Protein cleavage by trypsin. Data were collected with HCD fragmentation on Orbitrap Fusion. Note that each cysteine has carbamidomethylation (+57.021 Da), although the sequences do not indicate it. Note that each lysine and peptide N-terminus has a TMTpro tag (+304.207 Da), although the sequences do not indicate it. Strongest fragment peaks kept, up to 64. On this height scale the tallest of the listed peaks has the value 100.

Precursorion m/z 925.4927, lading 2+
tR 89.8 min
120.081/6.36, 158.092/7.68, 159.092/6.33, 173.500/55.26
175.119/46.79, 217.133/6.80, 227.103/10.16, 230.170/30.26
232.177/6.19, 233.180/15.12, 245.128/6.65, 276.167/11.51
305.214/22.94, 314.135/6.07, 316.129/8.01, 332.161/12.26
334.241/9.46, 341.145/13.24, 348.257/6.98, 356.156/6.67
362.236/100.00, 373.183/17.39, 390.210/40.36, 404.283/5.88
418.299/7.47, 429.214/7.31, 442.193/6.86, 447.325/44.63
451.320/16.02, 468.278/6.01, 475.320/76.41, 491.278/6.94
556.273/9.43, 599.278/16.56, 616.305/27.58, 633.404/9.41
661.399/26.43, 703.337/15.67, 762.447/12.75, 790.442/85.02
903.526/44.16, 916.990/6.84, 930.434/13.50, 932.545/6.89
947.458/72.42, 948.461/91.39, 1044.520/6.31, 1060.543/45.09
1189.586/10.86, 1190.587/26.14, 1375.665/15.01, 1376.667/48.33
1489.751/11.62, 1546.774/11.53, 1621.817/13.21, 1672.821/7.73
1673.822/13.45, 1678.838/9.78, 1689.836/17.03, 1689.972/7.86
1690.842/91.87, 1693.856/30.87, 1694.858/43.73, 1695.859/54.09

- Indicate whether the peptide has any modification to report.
  No reportable modification.

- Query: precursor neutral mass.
  1848.971 Da, from (m/z − 1.00728) × 2.

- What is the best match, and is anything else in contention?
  {"GIWELPFSPENTR": 0.99}

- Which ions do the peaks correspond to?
  362.236: b1
790.442: b4
475.320: b2
947.458: y8
175.119: y1
1060.543: y9
447.325: a2
903.526: b5
390.210: y3
616.305: y5
661.399: b3
305.214: cleaved tag
373.183: y3-NH3
599.278: y5-NH3
703.337: y6
1375.665: y11
930.434: y8-NH3
341.145: int(PEN)
762.447: a4
332.161: int(PFS)
276.167: y2
1189.586: y10
227.103: int(PE)
334.241: a1
633.404: a3
316.129: int(WE)
158.092: y1-NH3
429.214: int(IWE)
442.193: int(PENT)
217.133: int(PF-CO)
245.128: int(PF)
120.081: F immonium
159.092: W immonium
314.135: int(SPE)